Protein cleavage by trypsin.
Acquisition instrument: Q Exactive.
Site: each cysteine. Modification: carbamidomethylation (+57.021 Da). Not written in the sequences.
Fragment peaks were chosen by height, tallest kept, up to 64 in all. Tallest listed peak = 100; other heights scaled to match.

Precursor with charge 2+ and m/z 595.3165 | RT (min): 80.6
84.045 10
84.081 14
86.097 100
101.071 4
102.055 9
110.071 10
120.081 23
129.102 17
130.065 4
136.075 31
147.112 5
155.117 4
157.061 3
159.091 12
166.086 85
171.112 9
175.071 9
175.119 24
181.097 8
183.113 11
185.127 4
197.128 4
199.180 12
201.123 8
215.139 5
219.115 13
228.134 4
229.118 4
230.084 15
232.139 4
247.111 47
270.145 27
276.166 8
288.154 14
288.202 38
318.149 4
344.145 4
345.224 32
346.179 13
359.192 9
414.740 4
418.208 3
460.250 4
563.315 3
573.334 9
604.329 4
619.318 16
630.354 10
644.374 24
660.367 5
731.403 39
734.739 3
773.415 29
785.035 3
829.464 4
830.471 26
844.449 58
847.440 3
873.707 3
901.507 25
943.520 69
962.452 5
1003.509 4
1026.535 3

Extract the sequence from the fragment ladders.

The precursor sits at m/z 595.3165 with charge 2+, so the neutral mass is 1188.618 Da.

y series (read from the C-terminus; start 19.018, water plus a proton):
y1 175.119: +156.101 = R
y2 232.139: +57.020 = G
y3 345.224: +113.085 = L/I
y4 460.250: +115.026 = D
y5 573.334: +113.084 = L/I
y6 644.374: +71.040 = A
y7 773.415: +129.041 = E
y8 844.449: +71.034 = A
y9 943.520: +99.071 = V
End of the y ladder to MH+: 246.11 = a gap that could be M(+15.99) + V

From a start of one proton (1.007), the b ions read from the N-terminal end:
b2 247.111: +246.104 = a gap that could be M(+15.99) + V
b3 346.179: +99.068 = V

Partial sequence: [246.104]VAEALDLGR. Each L may be isoleucine.

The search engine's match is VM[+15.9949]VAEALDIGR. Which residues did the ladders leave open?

- VM[+15.9949]: calculated 246.104, observed 246.104
Peptide mass: 1188.617 Da (calculated).

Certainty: 99%
Fragment assignments:
* 84.05 = imm. E-18
* 86.10 = imm. L/I
* 102.06 = imm. E
* 171.11 = internal-VA
* 175.12 = y1
* 183.11 = b2-64
* 185.13 = internal-AL
* 201.12 = internal-LD-28
* 219.12 = a2
* 229.12 = internal-LD
* 232.14 = y2
* 247.11 = b2
* 318.15 = internal-M[+15.9949]VA
* 345.22 = y3
* 346.18 = b3
* 460.25 = y4
* 563.32 = precursor-64^2+
* 573.33 = y5
* 644.37 = y6
* 773.42 = y7
* 844.45 = y8
* 943.52 = y9